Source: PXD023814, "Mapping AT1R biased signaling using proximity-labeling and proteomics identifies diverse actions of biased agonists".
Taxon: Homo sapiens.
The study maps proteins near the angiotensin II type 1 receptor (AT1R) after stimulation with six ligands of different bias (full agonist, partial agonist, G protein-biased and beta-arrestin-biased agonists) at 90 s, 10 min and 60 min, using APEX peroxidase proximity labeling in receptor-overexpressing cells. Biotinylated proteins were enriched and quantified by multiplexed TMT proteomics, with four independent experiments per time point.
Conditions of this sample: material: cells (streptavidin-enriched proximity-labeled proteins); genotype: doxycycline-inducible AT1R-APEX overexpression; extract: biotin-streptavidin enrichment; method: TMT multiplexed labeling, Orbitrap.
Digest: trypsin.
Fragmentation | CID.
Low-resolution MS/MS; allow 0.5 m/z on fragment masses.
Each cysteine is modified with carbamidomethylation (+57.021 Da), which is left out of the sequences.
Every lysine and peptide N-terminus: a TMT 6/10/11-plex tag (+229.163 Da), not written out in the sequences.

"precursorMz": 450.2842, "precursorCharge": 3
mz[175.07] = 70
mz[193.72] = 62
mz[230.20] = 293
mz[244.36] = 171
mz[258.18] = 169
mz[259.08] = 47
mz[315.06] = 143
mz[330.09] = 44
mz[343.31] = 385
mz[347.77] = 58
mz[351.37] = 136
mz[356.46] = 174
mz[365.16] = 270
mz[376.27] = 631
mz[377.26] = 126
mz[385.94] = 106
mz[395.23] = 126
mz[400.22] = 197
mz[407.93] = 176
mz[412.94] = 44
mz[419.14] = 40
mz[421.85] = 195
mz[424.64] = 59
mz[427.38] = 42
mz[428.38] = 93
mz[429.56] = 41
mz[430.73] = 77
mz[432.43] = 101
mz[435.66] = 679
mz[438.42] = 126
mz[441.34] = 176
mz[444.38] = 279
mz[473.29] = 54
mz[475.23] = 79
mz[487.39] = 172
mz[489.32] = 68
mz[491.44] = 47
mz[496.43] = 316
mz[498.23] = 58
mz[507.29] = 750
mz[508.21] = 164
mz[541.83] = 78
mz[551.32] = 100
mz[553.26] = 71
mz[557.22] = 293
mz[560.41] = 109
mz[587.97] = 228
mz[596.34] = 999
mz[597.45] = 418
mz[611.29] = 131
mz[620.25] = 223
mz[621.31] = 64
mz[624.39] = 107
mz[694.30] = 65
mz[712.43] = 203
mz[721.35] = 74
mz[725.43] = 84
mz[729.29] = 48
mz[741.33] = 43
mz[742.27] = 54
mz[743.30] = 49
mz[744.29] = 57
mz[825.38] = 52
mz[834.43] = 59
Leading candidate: REITIMK
Est. probability: 99%
Runners-up: none
Calculated monoisotopic mass: 1347.8314 Da | Error: -0.5 ppm | Explained intensity: 33% | Backbone bonds with an ion: 6 of 6 | Source protein: BMP-2-inducible protein kinase (BMP2K, Q9NSY1) | Protein positions: 94-100 | Precursor neutral mass: 1347.831 Da
Annotated peaks: [(376.27, "y1"), (507.29, "y2"), (620.25, "y3"), (721.35, "y4"), (834.43, "y5"), (193.72, "b1 2+"), (258.18, "b2 2+"), (729.29, "b4"), (365.16, "b4 2+"), (421.85, "b5 2+"), (489.32, "y2-H2O"), (498.23, "b2-NH3"), (611.29, "b3-NH3"), (487.39, "b6 2+ or a2"), (444.38, "prec-H2O 3+"), (377.26, "y1 iso1"), (508.21, "y2 iso1"), (621.31, "y3 iso1")]